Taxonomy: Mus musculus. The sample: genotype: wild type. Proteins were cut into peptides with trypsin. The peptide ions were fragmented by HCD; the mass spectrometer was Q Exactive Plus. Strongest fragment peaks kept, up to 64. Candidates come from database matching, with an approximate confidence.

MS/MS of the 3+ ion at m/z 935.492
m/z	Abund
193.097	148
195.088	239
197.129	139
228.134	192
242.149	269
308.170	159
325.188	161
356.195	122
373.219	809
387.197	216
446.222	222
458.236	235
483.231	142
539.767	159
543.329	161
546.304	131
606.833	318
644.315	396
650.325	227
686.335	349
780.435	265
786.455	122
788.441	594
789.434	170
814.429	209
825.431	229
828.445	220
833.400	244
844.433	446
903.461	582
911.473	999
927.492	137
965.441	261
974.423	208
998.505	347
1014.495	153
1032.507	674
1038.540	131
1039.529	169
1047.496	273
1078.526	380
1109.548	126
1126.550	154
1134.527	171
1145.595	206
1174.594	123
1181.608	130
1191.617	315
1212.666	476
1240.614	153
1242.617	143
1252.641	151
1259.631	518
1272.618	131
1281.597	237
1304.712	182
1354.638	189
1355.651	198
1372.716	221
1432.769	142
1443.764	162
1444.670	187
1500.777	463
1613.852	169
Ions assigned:
546.304 y5
789.434 y7
903.461 y8
1032.507 y9
1145.595 y10
1259.631 y11
1372.716 y12
1443.764 y13
1500.777 y14
1613.852 y15
195.088 b2
308.170 b3
650.325 b6
965.441 b9
483.231 b9^2
1078.526 b10
539.767 b10^2
1191.617 b11
1304.712 b12
1432.769 b14
458.236 y4-NH3
1014.495 y9-H2O
1242.617 y11-NH3
833.400 b8-H2O
1174.594 b11-NH3
242.149 internal IGA
356.195 internal GAIN
Peptide call: GHLDNISNNLLIGAINIENGK(cm)ANSVR
ID confidence: 0.70
Measured neutral mass: 2803.454 Da